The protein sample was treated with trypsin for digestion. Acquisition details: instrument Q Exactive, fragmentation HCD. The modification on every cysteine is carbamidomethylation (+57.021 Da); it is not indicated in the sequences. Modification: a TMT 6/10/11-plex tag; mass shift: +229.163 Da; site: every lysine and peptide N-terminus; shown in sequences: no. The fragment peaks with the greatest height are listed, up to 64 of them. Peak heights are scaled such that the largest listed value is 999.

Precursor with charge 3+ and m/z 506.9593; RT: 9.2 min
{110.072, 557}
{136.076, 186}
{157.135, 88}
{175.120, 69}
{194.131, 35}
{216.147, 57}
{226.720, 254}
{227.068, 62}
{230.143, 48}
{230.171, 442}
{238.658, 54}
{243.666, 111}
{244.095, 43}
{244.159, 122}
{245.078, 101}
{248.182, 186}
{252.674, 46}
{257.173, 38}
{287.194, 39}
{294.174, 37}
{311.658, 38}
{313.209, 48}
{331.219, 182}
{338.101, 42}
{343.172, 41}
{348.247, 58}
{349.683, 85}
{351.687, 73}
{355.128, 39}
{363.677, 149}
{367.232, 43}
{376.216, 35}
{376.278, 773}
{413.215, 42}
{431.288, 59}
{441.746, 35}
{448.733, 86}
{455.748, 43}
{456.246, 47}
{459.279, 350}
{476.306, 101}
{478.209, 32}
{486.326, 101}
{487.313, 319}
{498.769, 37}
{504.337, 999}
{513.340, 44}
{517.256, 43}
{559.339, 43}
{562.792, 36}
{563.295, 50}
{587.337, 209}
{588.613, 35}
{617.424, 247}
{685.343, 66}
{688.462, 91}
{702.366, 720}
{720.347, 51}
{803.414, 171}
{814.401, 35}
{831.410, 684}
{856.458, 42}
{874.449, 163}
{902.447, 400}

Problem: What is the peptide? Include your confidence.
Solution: TQQDEAIQK
How sure: 0.99
Runners-up: none

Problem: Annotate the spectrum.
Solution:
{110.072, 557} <unknown>
{136.076, 186} <unknown>
{157.135, 88} <unknown>
{175.120, 69} <unknown>
{194.131, 35} <unknown>
{216.147, 57} <unknown>
{226.720, 254} <unknown>
{227.068, 62} <int. DE-H2O>
{230.143, 48} <unknown>
{230.171, 442} <tag ion>
{238.658, 54} <unknown>
{243.666, 111} <unknown>
{244.095, 43} <int. QD>
{244.159, 122} <y2-NH3²⁺>
{245.078, 101} <int. DE>
{248.182, 186} <unknown>
{252.674, 46} <y2²⁺>
{257.173, 38} <unknown>
{287.194, 39} <unknown>
{294.174, 37} <unknown>
{311.658, 38} <unknown>
{313.209, 48} <unknown>
{331.219, 182} <b1>
{338.101, 42} <unknown>
{343.172, 41} <unknown>
{348.247, 58} <unknown>
{349.683, 85} <unknown>
{351.687, 73} <unknown>
{355.128, 39} <unknown>
{363.677, 149} <unknown>
{367.232, 43} <unknown>
{376.216, 35} <unknown>
{376.278, 773} <y1>
{413.215, 42} <unknown>
{431.288, 59} <a2>
{441.746, 35} <unknown>
{448.733, 86} <unknown>
{455.748, 43} <unknown>
{456.246, 47} <unknown>
{459.279, 350} <b2>
{476.306, 101} <unknown>
{478.209, 32} <unknown>
{486.326, 101} <y2-H2O>
{487.313, 319} <y2-NH3>
{498.769, 37} <unknown>
{504.337, 999} <y2>
{513.340, 44} <unknown>
{517.256, 43} <unknown>
{559.339, 43} <a3>
{562.792, 36} <unknown>
{563.295, 50} <unknown>
{587.337, 209} <b3>
{588.613, 35} <unknown>
{617.424, 247} <y3>
{685.343, 66} <b4-NH3>
{688.462, 91} <y4>
{702.366, 720} <b4>
{720.347, 51} <unknown>
{803.414, 171} <a5>
{814.401, 35} <unknown>
{831.410, 684} <b5>
{856.458, 42} <unknown>
{874.449, 163} <a6>
{902.447, 400} <b6>

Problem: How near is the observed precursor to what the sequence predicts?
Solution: The theoretical m/z is 506.9558, which gives an error of +6.9 ppm.